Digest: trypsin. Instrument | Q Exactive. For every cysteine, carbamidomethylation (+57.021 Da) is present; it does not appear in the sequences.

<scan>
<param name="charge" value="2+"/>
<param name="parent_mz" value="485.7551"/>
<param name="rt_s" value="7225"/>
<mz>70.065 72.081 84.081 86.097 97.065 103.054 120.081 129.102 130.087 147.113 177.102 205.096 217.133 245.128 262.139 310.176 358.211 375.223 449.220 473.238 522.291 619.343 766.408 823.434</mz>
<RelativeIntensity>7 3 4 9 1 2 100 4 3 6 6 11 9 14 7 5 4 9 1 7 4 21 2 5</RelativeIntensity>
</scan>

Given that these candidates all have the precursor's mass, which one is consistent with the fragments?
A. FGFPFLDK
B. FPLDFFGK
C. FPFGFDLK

A - FGFPFLDK. Matching b and y ions: 10 for A, 5 for B and 6 for C.

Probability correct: 99%
Assignments:
  120.081 imm(F)
  619.343 y(5)+
  245.128 int. FP
  205.096 b(2)+
  86.097 imm(L/I)
  217.133 int. FP-CO
  375.223 y(3)+
  262.139 y(2)+
  70.065 imm(P)
  473.238 int. PFLD
  177.102 a(2)+
  147.113 y(1)+
  823.434 y(7)+
  310.176 y(5)++
  522.291 y(4)+
  358.211 int. PFL
  129.102 y(1)-H2O+
  84.081 imm(K-NH3)
  130.087 y(1)-NH3+
  766.408 y(6)+
  449.220 b(4)+